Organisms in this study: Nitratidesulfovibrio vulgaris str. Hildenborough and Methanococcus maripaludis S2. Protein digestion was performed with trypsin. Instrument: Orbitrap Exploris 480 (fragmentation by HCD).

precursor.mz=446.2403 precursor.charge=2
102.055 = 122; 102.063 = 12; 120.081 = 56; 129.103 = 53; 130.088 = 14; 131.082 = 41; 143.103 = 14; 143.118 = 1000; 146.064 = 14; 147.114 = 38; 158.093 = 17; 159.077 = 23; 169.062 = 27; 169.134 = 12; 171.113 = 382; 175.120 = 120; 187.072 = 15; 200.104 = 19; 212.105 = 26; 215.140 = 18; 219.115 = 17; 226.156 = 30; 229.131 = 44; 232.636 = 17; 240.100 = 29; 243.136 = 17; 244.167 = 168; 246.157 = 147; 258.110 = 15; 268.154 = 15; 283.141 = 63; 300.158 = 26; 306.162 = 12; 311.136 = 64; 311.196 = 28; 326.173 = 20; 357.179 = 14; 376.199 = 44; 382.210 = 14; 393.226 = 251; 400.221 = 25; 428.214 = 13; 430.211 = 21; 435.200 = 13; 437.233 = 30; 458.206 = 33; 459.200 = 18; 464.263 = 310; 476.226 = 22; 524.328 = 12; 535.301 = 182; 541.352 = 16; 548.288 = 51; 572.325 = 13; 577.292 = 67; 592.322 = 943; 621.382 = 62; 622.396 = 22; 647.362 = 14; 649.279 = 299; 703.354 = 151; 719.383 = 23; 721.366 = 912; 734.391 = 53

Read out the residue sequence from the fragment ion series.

Taking the precursor at m/z 446.2403 with its charge of 2+, we get a neutral mass of 890.466 Da.

y ions read from the C-terminal end; the starting point is water plus a proton (19.018):
y1 175.120: +156.102 = R
y2 246.157: +71.037 = A
y3 393.226: +147.069 = F
y4 464.263: +71.037 = A
y5 535.301: +71.038 = A
y6 592.322: +57.021 = G
y7 721.366: +129.044 = E
Intact peptide (MH+) less the final y ion: 170.11 = a mass that would fit A + V, or G + L/I

b ions in order from the N-terminus, measured from a proton (1.007):
b2 171.113: +170.106 = a mass that would fit A + V, or G + L/I
b3 300.158: +129.045 = E
b4 357.179: +57.021 = G
b5 428.214: +71.035 = A

So far the sequence reads {170.106}EGAAFAR, with masses in place of the unread parts.

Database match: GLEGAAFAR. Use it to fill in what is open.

GL accounts for the 170.106 gap (calc. 170.106).
The peptide's calculated mass is 890.461 Da.

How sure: 99%
Assignments:
E immonium	102.055
F immonium	120.081
a_2+	143.118
y_1-NH3+	158.093
internal EG-CO	159.077
internal EG-H2O	169.062
b_2+	171.113
y_1+	175.120
internal EG	187.072
internal GAA	200.104
internal LE-CO	215.140
internal AF	219.115
y_2-NH3+	229.131
y_4++	232.636
internal EGA-H2O	240.100
internal LE	243.136
y_2+	246.157
internal EGA	258.110
y_5++	268.154
b_3+	300.158
b_4+	357.179
y_3-NH3+	376.199
y_3+	393.226
a_5+	400.221
b_5+	428.214
prec-H2O++	437.233
y_4+	464.263
y_5+	535.301
y_6+	592.322
y_7-H2O+	703.354
y_7+	721.366